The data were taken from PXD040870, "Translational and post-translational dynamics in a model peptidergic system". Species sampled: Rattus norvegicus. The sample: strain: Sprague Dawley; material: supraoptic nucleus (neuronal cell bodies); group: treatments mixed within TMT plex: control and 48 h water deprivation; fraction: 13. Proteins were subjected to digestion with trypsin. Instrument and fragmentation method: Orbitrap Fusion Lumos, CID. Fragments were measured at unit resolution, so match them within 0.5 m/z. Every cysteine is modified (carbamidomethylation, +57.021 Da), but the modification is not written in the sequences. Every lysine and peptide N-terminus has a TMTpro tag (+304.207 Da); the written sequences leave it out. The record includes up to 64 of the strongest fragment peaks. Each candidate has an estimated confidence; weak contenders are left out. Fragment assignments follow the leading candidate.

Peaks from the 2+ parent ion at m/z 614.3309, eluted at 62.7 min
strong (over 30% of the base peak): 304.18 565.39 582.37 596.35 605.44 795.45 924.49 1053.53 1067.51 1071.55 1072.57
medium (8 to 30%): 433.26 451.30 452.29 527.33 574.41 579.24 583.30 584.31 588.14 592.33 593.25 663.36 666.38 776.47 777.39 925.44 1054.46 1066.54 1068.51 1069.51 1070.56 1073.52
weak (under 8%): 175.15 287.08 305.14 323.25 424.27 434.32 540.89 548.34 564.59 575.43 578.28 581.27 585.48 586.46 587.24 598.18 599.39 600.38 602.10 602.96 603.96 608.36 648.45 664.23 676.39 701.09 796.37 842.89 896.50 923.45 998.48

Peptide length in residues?
Length: 7 residues.

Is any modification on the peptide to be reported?
No modification to report.

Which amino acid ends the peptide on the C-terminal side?
R, arginine.

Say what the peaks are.
175.15 is y1, 304.18 is y2, 433.26 is y3, 663.36 is y5, 776.47 is y6, 452.29 is b1, 565.39 is b2, 666.38 is b3, 795.45 is b4, 924.49 is b5, 1053.53 is b6, 287.08 is y2-NH3, 548.34 is b2-NH3, 648.45 is b3-H2O, 424.27 is a1, 896.50 is a5, 605.44 is p-H2O++, 434.32 is y3 13C, 664.23 is y5 13C, 777.39 is y6 13C, 796.37 is b4 13C, 925.44 is b5 13C, 1054.46 is b6 13C

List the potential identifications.
FITEEER, 0.99

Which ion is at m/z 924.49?
The ion b5 accounts for m/z 924.49: the first 5 residues (FITEE), charge 1+.

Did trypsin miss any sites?
None were missed.

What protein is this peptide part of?
Aspartate--tRNA ligase, mitochondrial (Dars2, Q3KRD0), residues 416 to 422.